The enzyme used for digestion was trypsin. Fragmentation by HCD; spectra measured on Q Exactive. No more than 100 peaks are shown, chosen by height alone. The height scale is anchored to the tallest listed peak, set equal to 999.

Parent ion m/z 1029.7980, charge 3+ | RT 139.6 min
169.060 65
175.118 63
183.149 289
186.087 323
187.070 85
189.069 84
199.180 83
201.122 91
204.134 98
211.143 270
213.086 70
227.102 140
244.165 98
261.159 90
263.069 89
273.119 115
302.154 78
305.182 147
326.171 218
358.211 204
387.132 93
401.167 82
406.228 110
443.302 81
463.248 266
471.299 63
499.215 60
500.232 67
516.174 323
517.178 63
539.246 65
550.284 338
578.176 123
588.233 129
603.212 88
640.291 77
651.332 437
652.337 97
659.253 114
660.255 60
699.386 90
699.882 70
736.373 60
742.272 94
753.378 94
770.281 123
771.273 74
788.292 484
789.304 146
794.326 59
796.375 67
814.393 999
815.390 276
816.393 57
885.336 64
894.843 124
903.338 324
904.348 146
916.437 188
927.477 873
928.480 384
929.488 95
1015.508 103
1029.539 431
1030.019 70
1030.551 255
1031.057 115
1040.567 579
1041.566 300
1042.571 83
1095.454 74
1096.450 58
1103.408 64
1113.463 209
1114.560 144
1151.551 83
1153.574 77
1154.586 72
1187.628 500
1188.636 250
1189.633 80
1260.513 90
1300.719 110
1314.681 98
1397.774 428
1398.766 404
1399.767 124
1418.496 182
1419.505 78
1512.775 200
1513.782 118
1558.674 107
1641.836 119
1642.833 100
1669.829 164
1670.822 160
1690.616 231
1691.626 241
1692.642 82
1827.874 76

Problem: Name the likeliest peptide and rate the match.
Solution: NASPEC(cam)EPEVM(ox)DAEDPLFILYTSGTTGK
Match confidence: near certain, 99%

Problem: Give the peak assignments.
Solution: y2+ at 204.134; y3+ at 305.182; y4+ at 406.228; y5+ at 463.248; y6+ at 550.284; y7+ at 651.332; y7++ at 326.171; y8+ at 814.393; y9+ at 927.477; y10+ at 1040.567; y11+ at 1187.628; y12+ at 1300.719; y13+ at 1397.774; y13++ at 699.386; y14+ at 1512.775; y15+ at 1641.836; y17+ at 1827.874; b2+ at 186.087; b3+ at 273.119; b5+ at 499.215; b6+ at 659.253; b7+ at 788.292; b8+ at 885.336; b10+ at 1113.463; b15+ at 1690.616; y8-H2O+ at 796.375; b2-NH3+ at 169.060; b7-H2O+ at 770.281; b7-NH3+ at 771.273; b10-H2O+ at 1095.454; internal PL-CO at 183.149; internal DA at 187.070; internal PL at 211.143; internal DP at 213.086; internal PE at 227.102; internal LF at 261.159; internal M(ox)D at 263.069; internal PLF at 358.211; internal PEC(cam) at 387.132; internal PLFI at 471.299; internal PEC(cam)E at 516.174; internal PEVM(ox)D at 588.233; internal PEC(cam)EPE at 742.272; internal PEC(cam)E isotope at 517.178; y7+ isotope at 652.337; b6+ isotope at 660.255; y13++ isotope at 699.882; y8+ isotope at 815.390; y8+ 2nd isotope at 816.393; y9+ isotope at 928.480; y9+ 2nd isotope at 929.488; y10+ isotope at 1041.566; y10+ 2nd isotope at 1042.571; b10-H2O+ isotope at 1096.450; y11+ isotope at 1188.636; y11+ 2nd isotope at 1189.633; y13+ isotope at 1398.766; y13+ 2nd isotope at 1399.767; y14+ isotope at 1513.782; y15+ isotope at 1642.833; b15+ isotope at 1691.626; b15+ 2nd isotope at 1692.642

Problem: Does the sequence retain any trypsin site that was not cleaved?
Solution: No site was missed.

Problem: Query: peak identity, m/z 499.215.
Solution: The identity of the m/z 499.215 peak is b5+: the first 5 residues (NASPE), charge 1+.

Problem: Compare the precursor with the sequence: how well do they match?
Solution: m/z calculated: 1029.7985. Resulting error: -0.5 ppm.

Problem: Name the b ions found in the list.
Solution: b2, b3, b5, b6, b7, b8, b10 and b15.